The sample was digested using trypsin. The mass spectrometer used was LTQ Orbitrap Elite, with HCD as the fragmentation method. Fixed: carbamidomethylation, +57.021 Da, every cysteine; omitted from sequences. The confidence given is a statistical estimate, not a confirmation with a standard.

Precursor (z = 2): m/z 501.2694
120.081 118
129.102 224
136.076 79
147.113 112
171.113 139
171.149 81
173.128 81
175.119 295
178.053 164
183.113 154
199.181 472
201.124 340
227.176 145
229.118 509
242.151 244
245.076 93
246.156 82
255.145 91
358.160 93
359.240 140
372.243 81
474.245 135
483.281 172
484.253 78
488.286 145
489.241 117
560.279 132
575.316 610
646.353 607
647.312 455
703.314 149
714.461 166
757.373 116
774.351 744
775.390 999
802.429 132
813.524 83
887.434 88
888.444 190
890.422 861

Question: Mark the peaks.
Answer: 175.119 y1 | 489.241 y5 | 560.279 y6 | 647.312 y7 | 171.113 b2 | 242.151 b3

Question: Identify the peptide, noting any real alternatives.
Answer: LGALSAGEAGR
Match confidence: 90%